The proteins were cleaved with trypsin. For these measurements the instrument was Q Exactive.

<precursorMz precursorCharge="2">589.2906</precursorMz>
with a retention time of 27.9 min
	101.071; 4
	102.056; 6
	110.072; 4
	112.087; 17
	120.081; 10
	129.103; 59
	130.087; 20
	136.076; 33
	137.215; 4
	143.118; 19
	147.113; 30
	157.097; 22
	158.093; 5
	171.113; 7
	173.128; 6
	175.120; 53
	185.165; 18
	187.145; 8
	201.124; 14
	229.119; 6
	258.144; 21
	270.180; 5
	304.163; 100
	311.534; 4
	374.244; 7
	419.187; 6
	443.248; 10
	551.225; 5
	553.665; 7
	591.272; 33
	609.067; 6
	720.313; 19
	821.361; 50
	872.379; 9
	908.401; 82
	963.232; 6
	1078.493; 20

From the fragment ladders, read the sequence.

The precursor sits at m/z 589.2906 with charge 2+, so the neutral mass is 1176.567 Da.

Series: y; read from: C-terminus; start: water plus a proton (19.018):
y1 175.120: +156.102 = R
y2 304.163: +129.043 = E
y3 419.187: +115.024 = D
y5 591.272: +172.085 = a gap that may be A + T (this step gives no order)
y6 720.313: +129.041 = E
y7 821.361: +101.048 = T
y8 908.401: +87.040 = S
y10 1078.493: +170.092 = a gap that may be A + V, or G + L/I (this step gives no order)
Delta (MH+ - last y): 99.08 = V

b ladder as read from the N-terminus, with a proton (1.007) as the base:
b(n) 157.097: +156.090 = a gap that may be R, or G + V (this step gives no order)
b(n) 270.180: +113.083 = L/I

From b 157.097, y 1078.493 and the neutral mass: 57.01 = G

Partial sequence: VGLSTE[172.085 Da]DER. L is written for L/I.

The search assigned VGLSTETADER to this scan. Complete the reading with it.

The gap of 172.085 is TA, calculated 172.085.
The whole peptide comes to 1176.562 Da, against 1176.567 measured.

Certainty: 0.99
Fragment ions: {"102.056": "immonium E", "112.087": "immonium R-NH3", "129.103": "a2+", "143.118": "int. GL-CO", "157.097": "b2+", "158.093": "y1-NH3+", "171.113": "int. GL", "173.128": "int. LS-CO", "175.120": "y1+", "201.124": "int. LS", "258.144": "int. GLS", "270.180": "b3+", "304.163": "y2+", "419.187": "y3+", "591.272": "y5+", "720.313": "y6+", "821.361": "y7+", "908.401": "y8+", "1078.493": "y10+"}